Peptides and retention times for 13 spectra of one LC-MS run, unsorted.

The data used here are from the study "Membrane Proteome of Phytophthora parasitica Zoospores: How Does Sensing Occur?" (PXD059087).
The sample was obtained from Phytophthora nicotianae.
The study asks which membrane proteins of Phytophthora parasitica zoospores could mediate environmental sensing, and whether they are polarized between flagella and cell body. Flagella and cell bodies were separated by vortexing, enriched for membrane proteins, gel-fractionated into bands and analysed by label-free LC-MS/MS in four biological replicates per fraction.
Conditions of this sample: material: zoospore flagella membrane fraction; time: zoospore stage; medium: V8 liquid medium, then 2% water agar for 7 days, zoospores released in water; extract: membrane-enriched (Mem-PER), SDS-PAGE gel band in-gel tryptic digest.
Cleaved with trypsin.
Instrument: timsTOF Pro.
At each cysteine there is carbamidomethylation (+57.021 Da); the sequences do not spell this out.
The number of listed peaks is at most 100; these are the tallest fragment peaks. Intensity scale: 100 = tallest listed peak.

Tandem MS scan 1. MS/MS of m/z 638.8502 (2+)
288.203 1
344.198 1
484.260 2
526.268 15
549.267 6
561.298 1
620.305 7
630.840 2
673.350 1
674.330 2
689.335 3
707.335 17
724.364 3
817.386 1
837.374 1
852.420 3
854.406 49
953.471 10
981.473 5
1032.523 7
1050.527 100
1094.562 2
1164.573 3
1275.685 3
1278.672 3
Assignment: IIPVFSAGNSGSK 99%
Peak labels: {"344.20": "internal-PVF", "549.27": "y6+", "620.31": "y7+", "707.34": "y8+", "837.37": "y9-NH3+", "854.41": "y9+", "953.47": "y10+", "1032.52": "y11-H2O+", "1050.53": "y11+"}
RT (min): 24.7

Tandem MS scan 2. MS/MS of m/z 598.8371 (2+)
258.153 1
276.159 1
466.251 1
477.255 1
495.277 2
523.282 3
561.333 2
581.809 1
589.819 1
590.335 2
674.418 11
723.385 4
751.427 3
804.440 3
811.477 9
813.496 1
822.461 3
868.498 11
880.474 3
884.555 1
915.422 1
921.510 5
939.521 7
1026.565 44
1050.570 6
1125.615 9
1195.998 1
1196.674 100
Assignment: AVSAGHISVVEK 99%
Peak labels: {"276.16": "y2+", "561.33": "y5+", "590.34": "prec-NH3++", "674.42": "y6+", "723.39": "b8+", "804.44": "b9-H2O+", "811.48": "y7+", "822.46": "b9+", "868.50": "y8+", "921.51": "b10+", "939.52": "y9+", "1026.57": "y10+", "1050.57": "b11+", "1125.62": "y11+", "1196.67": "prec+"}
RT (min): 10.7

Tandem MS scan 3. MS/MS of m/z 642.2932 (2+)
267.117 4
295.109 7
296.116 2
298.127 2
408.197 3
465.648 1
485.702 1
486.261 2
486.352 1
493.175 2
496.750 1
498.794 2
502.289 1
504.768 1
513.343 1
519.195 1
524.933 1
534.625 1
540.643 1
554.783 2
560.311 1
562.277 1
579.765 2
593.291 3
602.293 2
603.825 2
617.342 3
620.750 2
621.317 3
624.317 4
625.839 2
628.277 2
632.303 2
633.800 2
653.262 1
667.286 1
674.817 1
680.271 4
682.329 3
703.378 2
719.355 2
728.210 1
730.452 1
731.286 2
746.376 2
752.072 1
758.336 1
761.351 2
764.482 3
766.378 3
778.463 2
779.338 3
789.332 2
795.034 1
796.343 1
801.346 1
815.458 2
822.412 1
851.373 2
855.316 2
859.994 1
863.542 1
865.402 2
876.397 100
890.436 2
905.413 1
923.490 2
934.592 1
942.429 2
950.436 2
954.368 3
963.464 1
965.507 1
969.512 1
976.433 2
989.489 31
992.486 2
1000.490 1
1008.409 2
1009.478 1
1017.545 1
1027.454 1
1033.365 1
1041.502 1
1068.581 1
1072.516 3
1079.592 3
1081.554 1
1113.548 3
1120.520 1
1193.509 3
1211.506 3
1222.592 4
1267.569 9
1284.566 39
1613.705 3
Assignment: YMLPVDDDTSK 98%
Peak labels: {"267.12": "a2+", "295.11": "b2+", "408.20": "b3+", "680.27": "y6+", "719.36": "b6+", "779.34": "y7+", "876.40": "y8+", "989.49": "y9+", "1120.52": "y10+"}
RT (min): 22.8

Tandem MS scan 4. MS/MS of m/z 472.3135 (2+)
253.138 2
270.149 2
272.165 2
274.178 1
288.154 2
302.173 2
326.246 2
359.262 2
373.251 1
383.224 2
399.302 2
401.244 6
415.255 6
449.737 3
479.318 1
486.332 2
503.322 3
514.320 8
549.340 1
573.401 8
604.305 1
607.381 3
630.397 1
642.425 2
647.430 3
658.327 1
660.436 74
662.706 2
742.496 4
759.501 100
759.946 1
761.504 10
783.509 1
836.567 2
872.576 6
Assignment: ALVSTLLVK 99%
Peak labels: {"302.17": "internal-STL", "326.25": "internal-LLV", "359.26": "y3+", "401.24": "internal-LVST", "415.26": "internal-STLL", "573.40": "y5+", "642.43": "y6-H2O+", "660.44": "y6+", "759.50": "y7+", "872.58": "y8+"}
RT (min): 28.6

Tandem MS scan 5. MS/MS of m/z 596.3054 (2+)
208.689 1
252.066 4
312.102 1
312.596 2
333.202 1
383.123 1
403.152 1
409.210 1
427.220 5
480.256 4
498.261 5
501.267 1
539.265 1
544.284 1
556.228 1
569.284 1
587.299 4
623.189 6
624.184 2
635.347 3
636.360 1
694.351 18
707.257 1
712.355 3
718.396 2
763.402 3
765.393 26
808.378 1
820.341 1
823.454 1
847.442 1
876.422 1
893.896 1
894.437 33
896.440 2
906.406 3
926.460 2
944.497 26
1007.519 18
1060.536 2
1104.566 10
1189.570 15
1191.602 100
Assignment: SPIEAVDFTGR 99%
Peak labels: {"409.21": "b4-H2O+", "427.22": "b4+", "480.26": "y4+", "498.26": "b5+", "544.28": "y10-NH3++", "587.30": "prec-H2O++", "694.35": "y6+", "712.36": "b7+", "765.39": "y7+", "876.42": "y8-H2O+", "894.44": "y8+", "1007.52": "y9+", "1104.57": "y10+", "1191.60": "prec+"}
Further peaks fit a co-eluting peptide: FTPEDTELLK (2+, m/z 596.81): y6+ 718.40, b7+ 820.34, y7+ 847.44, y8+ 944.50
RT (min): 26.1

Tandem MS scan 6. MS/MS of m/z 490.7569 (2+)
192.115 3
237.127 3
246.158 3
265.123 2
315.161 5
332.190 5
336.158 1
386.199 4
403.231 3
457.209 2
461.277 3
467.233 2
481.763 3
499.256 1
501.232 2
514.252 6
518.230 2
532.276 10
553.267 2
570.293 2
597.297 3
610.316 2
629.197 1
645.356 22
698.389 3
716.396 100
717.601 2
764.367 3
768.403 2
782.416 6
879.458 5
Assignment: TYAIEANAK 99%
Peak labels: {"237.13": "a2+", "265.12": "b2+", "315.16": "y3-NH3+", "332.19": "y3+", "336.16": "b3+", "386.20": "y4-NH3+", "403.23": "y4+", "514.25": "y5-H2O+", "532.28": "y5+", "645.36": "y6+", "698.39": "y7-H2O+", "716.40": "y7+", "879.46": "y8+"}
RT (min): 10.5

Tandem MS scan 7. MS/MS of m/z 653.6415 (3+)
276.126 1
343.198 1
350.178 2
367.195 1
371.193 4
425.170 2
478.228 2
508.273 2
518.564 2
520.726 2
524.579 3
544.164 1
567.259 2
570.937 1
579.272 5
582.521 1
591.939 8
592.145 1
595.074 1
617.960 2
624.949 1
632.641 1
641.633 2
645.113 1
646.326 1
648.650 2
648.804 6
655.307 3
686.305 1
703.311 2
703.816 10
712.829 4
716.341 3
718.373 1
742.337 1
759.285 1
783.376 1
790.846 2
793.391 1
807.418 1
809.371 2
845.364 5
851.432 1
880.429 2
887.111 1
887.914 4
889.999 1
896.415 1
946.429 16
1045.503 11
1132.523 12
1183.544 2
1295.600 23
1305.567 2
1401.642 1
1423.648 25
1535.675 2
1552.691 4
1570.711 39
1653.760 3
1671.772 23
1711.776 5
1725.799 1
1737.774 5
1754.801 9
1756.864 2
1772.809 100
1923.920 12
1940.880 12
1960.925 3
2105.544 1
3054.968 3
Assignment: SVTTFQYSVTEHETSSR 99%
Peak labels: {"371.19": "b4-H2O+", "478.23": "internal-TTFQ", "579.27": "y5+", "646.33": "b6-H2O+", "703.31": "y12-H2O++", "703.82": "y12-NH3++", "716.34": "y6+", "809.37": "b7-H2O+", "845.36": "y7+", "896.42": "b8-H2O+", "946.43": "y8+", "1045.50": "y9+", "1132.52": "y10+", "1295.60": "y11+", "1423.65": "y12+", "1552.69": "y13-H2O+", "1570.71": "y13+", "1653.76": "y14-H2O+", "1671.77": "y14+", "1754.80": "y15-H2O+", "1772.81": "y15+"}
RT (min): 17.4

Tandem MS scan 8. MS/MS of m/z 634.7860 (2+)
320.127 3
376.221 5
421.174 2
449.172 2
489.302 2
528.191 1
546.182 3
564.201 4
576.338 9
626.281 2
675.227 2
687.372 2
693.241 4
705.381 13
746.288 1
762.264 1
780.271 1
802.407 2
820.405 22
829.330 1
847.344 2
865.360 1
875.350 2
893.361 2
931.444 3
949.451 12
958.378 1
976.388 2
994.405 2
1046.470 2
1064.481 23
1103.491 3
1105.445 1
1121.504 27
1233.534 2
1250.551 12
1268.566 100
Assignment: FGDEDESLTQK 99%
Peak labels: {"320.13": "b3+", "376.22": "y3+", "421.17": "a4+", "449.17": "b4+", "489.30": "y4+", "546.18": "b5-H2O+", "564.20": "b5+", "576.34": "y5+", "626.28": "prec-NH3++", "675.23": "b6-H2O+", "687.37": "y6-H2O+", "693.24": "b6+", "705.38": "y6+", "762.26": "b7-H2O+", "780.27": "b7+", "802.41": "y7-H2O+", "820.41": "y7+", "865.36": "a8+", "875.35": "b8-H2O+", "893.36": "b8+", "931.44": "y8-H2O+", "949.45": "y8+", "976.39": "b9-H2O+", "994.41": "b9+", "1046.47": "y9-H2O+", "1064.48": "y9+", "1103.49": "y10-H2O+", "1105.45": "b10-NH3+", "1121.50": "y10+", "1268.57": "prec+"}
RT (min): 13.8

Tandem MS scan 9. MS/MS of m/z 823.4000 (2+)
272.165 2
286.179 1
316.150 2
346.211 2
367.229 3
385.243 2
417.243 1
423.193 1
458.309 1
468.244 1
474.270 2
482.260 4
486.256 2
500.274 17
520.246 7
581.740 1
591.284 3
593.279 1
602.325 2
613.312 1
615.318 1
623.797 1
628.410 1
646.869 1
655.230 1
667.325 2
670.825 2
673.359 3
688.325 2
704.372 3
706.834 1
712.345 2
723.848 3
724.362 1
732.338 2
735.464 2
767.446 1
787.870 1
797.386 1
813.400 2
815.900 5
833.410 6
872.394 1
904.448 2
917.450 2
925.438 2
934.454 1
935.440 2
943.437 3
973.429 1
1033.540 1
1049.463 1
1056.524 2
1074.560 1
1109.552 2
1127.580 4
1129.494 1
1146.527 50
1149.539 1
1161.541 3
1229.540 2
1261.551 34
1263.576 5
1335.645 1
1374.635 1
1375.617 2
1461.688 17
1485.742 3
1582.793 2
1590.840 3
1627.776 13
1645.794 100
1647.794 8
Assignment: ALSIDPDTCAQGAAQK 99%
Peak labels: {"272.17": "b3+", "316.15": "internal-SID", "346.21": "y3+", "367.23": "b4-H2O+", "385.24": "b4+", "417.24": "y4+", "474.27": "y5+", "482.26": "b5-H2O+", "500.27": "b5+", "602.33": "y6+", "673.36": "y7+", "712.35": "b7+", "787.87": "y15++", "813.40": "b8+", "833.41": "y8+", "934.45": "y9+", "973.43": "b9+", "1049.46": "y10+", "1129.49": "y11-NH3+", "1146.53": "y11+", "1229.54": "b12+", "1261.55": "y12+", "1374.64": "y13+", "1461.69": "y14+", "1645.79": "prec+"}
RT (min): 18.4

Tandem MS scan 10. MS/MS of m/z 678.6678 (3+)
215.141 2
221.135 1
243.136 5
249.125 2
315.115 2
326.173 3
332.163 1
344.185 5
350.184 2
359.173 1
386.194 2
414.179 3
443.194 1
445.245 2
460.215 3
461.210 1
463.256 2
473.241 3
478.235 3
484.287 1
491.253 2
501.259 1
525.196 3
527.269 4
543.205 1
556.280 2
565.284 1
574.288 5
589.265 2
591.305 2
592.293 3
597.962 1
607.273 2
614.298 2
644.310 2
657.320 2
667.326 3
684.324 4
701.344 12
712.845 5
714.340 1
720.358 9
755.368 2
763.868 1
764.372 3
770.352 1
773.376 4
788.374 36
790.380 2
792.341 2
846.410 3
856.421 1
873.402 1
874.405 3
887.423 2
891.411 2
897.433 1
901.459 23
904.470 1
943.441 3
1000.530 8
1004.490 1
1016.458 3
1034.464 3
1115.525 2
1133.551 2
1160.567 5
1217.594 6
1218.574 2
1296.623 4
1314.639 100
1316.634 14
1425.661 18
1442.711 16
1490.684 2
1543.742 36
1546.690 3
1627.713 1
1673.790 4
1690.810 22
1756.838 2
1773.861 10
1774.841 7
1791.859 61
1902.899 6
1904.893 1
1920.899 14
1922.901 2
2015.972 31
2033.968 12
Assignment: LETFTQPGCVISGCHTVK 99%
Peak labels: {"215.14": "a2+", "243.14": "b2+", "249.13": "internal-TF", "315.12": "internal-PGC", "326.17": "b3-H2O+", "344.19": "b3+", "414.18": "internal-PGCV", "463.26": "a4+", "473.24": "b4-H2O+", "478.24": "internal-TFTQ", "484.29": "y4+", "491.25": "b4+", "527.27": "internal-PGCVI", "574.29": "b5-H2O+", "592.29": "b5+", "597.96": "y16+++", "614.30": "internal-PGCVIS", "684.32": "y6-NH3+", "701.34": "y6+", "712.85": "y13-H2O++", "720.36": "b6+", "763.87": "y14-NH3++", "788.37": "y7+", "856.42": "b8-H2O+", "887.42": "y16-H2O++", "901.46": "y8+", "1000.53": "y9+", "1016.46": "b9-H2O+", "1034.46": "b9+", "1115.53": "b10-H2O+", "1160.57": "y10+", "1217.59": "y11+", "1296.62": "y12-H2O+", "1314.64": "y12+", "1316.63": "b12-NH3+", "1425.66": "y13-NH3+", "1442.71": "y13+", "1543.74": "y14+", "1673.79": "y15-NH3+", "1690.81": "y15+", "1773.86": "y16-H2O+", "1774.84": "y16-NH3+", "1791.86": "y16+", "1902.90": "y17-H2O+", "1920.90": "y17+"}
RT (min): 22.8

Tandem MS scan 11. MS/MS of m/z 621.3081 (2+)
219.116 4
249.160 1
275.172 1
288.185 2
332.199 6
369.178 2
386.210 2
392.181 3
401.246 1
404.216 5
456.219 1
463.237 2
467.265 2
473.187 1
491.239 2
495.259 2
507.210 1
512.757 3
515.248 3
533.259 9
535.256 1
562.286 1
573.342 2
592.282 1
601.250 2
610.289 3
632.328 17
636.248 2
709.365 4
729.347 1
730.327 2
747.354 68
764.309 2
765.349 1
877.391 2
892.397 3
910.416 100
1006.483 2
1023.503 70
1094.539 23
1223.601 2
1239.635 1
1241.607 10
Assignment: FALYDVEEQK 99%
Peak labels: {"219.12": "b2+", "275.17": "y2+", "332.20": "b3+", "392.18": "internal-LYD", "404.22": "y3+", "467.27": "a4+", "473.19": "internal-DVEE", "495.26": "b4+", "507.21": "internal-YDVE", "515.25": "y4-H2O+", "533.26": "y4+", "592.28": "b5-H2O+", "610.29": "b5+", "632.33": "y5+", "709.37": "b6+", "729.35": "y6-H2O+", "730.33": "y6-NH3+", "747.35": "y6+", "910.42": "y7+", "1006.48": "y8-NH3+", "1023.50": "y8+", "1094.54": "y9+", "1241.61": "prec+"}
RT (min): 26.5

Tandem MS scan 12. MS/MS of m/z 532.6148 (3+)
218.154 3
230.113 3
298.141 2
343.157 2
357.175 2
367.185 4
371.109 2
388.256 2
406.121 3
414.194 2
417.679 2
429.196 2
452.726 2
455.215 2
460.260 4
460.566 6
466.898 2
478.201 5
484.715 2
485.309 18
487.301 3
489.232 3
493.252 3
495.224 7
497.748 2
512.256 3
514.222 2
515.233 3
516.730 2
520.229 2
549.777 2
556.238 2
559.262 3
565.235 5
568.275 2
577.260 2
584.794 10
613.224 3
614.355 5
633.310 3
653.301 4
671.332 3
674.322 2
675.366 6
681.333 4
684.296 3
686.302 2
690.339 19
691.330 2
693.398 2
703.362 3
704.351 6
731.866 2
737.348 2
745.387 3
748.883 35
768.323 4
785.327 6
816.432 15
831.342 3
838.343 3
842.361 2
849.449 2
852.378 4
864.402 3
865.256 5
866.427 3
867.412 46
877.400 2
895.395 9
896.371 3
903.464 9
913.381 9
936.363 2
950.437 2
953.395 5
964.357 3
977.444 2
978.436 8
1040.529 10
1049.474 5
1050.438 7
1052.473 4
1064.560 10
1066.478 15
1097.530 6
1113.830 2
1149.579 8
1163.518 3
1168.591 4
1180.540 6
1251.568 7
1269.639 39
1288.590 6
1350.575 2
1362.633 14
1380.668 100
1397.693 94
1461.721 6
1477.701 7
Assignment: VVQTAGHSAMEPGIAK 99%
Peak labels: {"218.15": "y2+", "230.11": "internal-QT", "388.26": "y4+", "485.31": "y5+", "512.26": "y10-NH3++", "584.79": "y12++", "614.36": "y6+", "633.31": "b13++", "675.37": "b7-H2O+", "681.33": "b14-NH3++", "690.34": "y14-H2O++", "745.39": "y7+", "748.88": "y15++", "816.43": "y8+", "903.46": "y9+", "1040.53": "y10+", "1097.53": "y11+", "1168.59": "y12+", "1269.64": "y13+", "1380.67": "y14-NH3+", "1397.69": "y14+"}
RT (min): 11.0

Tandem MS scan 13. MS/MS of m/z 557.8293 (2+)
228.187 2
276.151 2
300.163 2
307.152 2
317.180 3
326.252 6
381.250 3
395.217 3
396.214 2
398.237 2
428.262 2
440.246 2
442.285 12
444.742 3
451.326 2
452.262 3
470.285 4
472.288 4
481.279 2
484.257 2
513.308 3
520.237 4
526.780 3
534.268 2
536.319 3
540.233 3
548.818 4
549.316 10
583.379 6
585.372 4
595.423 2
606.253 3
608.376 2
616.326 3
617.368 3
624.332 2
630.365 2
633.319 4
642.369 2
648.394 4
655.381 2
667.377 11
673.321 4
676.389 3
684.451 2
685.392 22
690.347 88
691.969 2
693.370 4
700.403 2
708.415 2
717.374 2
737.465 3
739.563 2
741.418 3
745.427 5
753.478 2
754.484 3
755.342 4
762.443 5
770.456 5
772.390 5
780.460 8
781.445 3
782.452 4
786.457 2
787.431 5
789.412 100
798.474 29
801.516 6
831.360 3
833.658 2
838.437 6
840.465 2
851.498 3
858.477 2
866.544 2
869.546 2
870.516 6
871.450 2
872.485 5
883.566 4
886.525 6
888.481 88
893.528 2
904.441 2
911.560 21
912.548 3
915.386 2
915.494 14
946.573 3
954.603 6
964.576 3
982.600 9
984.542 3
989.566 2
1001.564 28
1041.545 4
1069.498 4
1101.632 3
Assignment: ILVVGLDNSGK 99%
Peak labels: {"444.74": "y9++", "520.24": "y5+", "548.82": "prec-H2O++", "549.32": "prec-NH3++", "595.42": "b6+", "633.32": "y6+", "673.32": "y7-NH3+", "690.35": "y7+", "772.39": "y8-NH3+", "789.41": "y8+", "871.45": "y9-NH3+", "888.48": "y9+", "984.54": "y10-NH3+", "1001.56": "y10+"}
Further peaks fit a co-eluting peptide: SLGASDIPSLR (2+, m/z 558.31): y4+ 472.29, y5+ 585.37, y6+ 700.40, y7+ 787.43, y9+ 915.49
RT (min): 25.4